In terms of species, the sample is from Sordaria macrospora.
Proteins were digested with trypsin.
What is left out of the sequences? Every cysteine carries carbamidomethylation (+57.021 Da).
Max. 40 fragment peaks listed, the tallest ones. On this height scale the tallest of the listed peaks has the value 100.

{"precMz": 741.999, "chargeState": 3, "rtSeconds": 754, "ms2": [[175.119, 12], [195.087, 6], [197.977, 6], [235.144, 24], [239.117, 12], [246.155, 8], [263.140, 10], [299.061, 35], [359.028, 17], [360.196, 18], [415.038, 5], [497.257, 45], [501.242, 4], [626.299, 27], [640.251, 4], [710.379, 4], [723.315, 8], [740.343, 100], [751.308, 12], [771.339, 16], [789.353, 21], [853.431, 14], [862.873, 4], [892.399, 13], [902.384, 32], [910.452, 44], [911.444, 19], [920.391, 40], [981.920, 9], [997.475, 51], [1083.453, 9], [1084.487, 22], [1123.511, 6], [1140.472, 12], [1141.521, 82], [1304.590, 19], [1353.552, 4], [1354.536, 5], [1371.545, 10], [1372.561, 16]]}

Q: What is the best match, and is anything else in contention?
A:
* YVTHGSGSMYGSSGINEHNAR [99%]

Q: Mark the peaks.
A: {"y1": 175.119, "y2": 246.155, "y3": 360.196, "y4": 497.257, "y5": 626.299, "y6": 740.343, "y7": 853.431, "y8": 910.452, "y9": 997.475, "y11": 1141.521, "y12": 1304.590, "b2": 263.140, "b4": 501.242, "b8": 789.353, "b9": 920.391, "b10": 1083.453, "b11": 1140.472, "b14": 1371.545, "y6-NH3": 723.315, "y11-H2O": 1123.511, "b8-H2O": 771.339, "b9-H2O": 902.384, "b14-H2O": 1353.552, "a2": 235.144, "a9": 892.399, "internal-HG": 195.087}

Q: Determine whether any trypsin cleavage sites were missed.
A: Missed cleavages: none.